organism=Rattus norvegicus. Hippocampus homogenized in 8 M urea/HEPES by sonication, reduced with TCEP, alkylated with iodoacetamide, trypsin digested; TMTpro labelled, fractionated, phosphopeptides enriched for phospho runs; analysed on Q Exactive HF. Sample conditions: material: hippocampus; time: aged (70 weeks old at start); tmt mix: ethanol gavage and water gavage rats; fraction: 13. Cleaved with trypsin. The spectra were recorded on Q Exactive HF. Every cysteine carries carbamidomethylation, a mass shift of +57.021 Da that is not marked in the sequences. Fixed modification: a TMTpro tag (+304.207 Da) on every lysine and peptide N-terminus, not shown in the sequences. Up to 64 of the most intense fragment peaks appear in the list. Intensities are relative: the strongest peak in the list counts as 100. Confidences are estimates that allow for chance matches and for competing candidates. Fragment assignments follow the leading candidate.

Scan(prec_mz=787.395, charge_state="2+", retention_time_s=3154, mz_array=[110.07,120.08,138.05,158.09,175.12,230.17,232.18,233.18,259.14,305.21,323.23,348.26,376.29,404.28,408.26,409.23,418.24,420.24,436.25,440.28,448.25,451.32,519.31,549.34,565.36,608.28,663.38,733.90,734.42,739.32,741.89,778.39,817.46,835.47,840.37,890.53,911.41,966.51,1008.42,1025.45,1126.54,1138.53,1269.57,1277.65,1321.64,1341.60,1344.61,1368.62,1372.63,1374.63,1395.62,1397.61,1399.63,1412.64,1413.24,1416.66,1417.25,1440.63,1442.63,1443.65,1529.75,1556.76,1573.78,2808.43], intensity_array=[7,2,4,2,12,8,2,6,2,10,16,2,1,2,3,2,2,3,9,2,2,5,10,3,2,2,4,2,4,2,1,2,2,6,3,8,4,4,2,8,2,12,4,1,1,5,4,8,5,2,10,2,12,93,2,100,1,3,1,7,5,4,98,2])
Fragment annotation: 175.12 = y1 +R | 448.25 = y4 +ATT | 608.28 = y5 +C | 739.32 = y6 +M | 840.37 = y7 +T | 911.41 = y8 +A | 1025.45 = y9 +N | 1138.53 = y10 +L | 436.25 = b1 +M | 549.34 = b2 +L | 663.38 = b3 +N | 734.42 = b4 +A | 835.47 = b5 +T | 966.51 = b6 +M | 1126.54 = b7 +C | 158.09 = y1-NH3 | 259.14 = y2-NH3 | 1008.42 = y9-NH3 | 817.46 = b5-H2O | 408.26 = a1 | 778.39 = parent-H2O++ | 1573.78 = parent | 305.21 = intact tag
What it could be:
* MLNATMCATTR (confidence 99%)
Formula: C57[13C]7H113N17[15N]2O20S3
Intensity explained: 35%
Backbone bonds with an ion: 8 of 10
Neutral mass: 1572.775 Da
Cleavage: one end was not made by the enzyme
Order not shown by the fragments: A8-T10